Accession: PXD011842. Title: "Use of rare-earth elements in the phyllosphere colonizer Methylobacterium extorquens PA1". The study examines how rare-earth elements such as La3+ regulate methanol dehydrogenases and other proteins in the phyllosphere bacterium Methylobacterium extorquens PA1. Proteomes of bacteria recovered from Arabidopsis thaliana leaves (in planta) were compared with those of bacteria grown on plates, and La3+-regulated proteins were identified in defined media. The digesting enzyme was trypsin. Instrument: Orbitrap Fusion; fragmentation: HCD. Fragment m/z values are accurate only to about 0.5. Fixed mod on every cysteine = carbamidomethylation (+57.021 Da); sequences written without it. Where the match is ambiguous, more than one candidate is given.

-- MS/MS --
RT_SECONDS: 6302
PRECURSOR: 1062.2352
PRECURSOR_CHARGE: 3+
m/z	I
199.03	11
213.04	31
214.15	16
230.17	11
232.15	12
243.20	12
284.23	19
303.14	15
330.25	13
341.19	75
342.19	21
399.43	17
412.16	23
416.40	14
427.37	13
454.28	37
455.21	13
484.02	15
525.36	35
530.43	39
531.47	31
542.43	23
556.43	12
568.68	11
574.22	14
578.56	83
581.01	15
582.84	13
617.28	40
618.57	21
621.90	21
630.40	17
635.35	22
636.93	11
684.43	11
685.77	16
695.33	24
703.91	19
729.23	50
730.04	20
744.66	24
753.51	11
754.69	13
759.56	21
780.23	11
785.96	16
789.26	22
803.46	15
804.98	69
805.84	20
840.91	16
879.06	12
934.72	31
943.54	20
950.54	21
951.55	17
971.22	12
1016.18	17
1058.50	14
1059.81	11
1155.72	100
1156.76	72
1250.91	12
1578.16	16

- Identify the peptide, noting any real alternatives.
  #1 GGTLNVALHTLSLEVAPDQIPDAIEVDLAGR: 99%

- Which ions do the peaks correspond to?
    232.15 y2
  303.14 y3
  416.40 y4
  630.40 y6
  759.56 y7
  943.54 y9
  1058.50 y10
  1155.72 y11
  578.56 y11++
  804.98 y15++
  840.91 y16++
  542.43 b6
  582.84 b12++
  703.91 b14++
  753.51 b15++
  789.26 b16++
  399.43 y4-NH3
  525.36 b6-NH3
  1059.81 b11-H2O
  744.66 b15-H2O++
  780.23 b16-H2O++
  1156.76 y11 iso1

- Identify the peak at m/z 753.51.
  The peak at m/z 753.51 belongs to b15++, i.e. the first 15 residues (GGTLNVALHTLSLEV), charge 2+.

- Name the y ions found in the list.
  y2, y3, y4, y6, y7, y9, y10, y11, y15 and y16.

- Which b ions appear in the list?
  b6, b12, b14, b15 and b16.

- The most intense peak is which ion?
  The peak at m/z 1155.72 is the ion y11, which here means the last 11 residues (PDAIEVDLAGR), charge 1+.